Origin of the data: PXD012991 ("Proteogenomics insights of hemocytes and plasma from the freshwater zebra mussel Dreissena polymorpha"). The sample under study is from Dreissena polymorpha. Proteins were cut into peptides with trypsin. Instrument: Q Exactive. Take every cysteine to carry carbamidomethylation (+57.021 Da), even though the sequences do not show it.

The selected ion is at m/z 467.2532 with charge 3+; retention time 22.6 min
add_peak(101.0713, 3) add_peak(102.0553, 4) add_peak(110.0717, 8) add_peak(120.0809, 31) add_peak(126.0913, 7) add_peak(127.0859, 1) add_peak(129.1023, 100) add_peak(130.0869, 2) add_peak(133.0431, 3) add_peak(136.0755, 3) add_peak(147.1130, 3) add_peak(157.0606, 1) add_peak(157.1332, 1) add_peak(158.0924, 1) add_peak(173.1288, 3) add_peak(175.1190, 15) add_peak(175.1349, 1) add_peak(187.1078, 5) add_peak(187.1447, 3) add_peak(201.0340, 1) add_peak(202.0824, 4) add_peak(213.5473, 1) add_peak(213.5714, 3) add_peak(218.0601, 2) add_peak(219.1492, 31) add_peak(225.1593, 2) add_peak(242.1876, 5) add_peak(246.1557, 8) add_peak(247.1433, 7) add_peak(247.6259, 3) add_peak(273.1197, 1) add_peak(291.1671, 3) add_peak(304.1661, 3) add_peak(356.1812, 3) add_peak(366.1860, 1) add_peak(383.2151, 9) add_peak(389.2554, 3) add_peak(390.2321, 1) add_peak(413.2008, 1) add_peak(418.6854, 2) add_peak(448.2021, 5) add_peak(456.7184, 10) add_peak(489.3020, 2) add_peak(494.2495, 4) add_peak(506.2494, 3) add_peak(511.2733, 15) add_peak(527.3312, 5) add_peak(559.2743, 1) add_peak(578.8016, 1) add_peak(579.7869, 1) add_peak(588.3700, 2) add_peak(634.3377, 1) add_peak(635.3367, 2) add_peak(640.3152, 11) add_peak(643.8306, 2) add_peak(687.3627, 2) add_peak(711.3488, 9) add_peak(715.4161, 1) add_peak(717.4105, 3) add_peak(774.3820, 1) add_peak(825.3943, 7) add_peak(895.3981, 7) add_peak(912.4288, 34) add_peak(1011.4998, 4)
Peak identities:
912.43 → y8
120.08 → Imm-F
219.15 → internal-FV-CO
175.12 → y1
511.27 → y4
640.32 → y5
456.72 → y8++
383.22 → y3
711.35 → y6
246.16 → y2
110.07 → Imm-H
247.14 → internal-FV
825.39 → y7
895.40 → y8-NH3
448.20 → y8-NH3++
187.11 → internal-VS
242.19 → b2
202.08 → internal-SN
1011.50 → y9
494.25 → y4-NH3
102.06 → Imm-E
356.18 → y6++
506.25 → y9++
247.63 → y4-NH3++
101.07 → Imm-Q
389.26 → b3
225.16 → b2-NH3
643.83 → y11++
273.12 → internal-SNA
158.09 → y1-NH3
366.19 → y3-NH3
579.79 → y10++
413.20 → y7++
Best candidate: IKFVSNAEQHAR
Reliability: 99%
Also possible: none found
Modifications: none | Formula: C61H98N20O18 | Theoretical neutral mass: 1398.7368 Da | Mass error: +0.7 ppm | Matched intensity: 61% | Backbone bonds with an ion: 11 of 11 | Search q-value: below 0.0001 | Protein match: Uncharacterized protein (DPMN_026087, A0A9D4LSK1) | Measured neutral mass: 1398.738 Da | Stretches of unproven order: none
Probable co-eluting peptide: GCEVVVSGK/2 at m/z 467.74, with y1 147.11, b2 218.06, y3 291.17, y4 390.23, y5 489.30, y6 588.37, y7 717.41